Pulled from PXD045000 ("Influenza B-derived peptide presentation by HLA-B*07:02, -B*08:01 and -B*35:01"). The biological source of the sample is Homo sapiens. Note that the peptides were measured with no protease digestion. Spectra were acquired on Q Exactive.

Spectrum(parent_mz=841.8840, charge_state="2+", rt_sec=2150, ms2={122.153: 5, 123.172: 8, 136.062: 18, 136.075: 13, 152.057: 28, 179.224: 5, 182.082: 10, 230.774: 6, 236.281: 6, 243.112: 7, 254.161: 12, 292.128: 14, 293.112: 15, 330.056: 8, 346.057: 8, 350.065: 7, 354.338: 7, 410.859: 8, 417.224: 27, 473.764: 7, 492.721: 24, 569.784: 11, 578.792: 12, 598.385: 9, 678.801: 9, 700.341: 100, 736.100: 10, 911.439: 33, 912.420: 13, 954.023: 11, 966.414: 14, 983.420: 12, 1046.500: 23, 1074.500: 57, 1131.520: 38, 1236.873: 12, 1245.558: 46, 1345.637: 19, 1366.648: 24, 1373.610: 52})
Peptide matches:
  RPYPGEPNYGNQQY | 99%
Molecular formula: C75H103N21O24; Monoisotopic mass: 1681.7485 Da; Explained intensity: 62%; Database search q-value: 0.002; From protein: Zinc finger MIZ domain-containing protein 1 (ZMIZ1, Q9ULJ6); Residues: 405-418; Stretches of unproven order: R1-P2, P4-E6, P7-N8
Peak annotations:
ion	m/z
y1	182.082
y8	983.420
b2	254.161
b3	417.224
b6	700.341
b8	911.439
b9	1074.500
b10	1131.520
b11	1245.558
b12	1373.610
y2-H2O	292.128
y2-NH3	293.112
b12-NH3++	678.801
a9	1046.500
immonium Y	136.075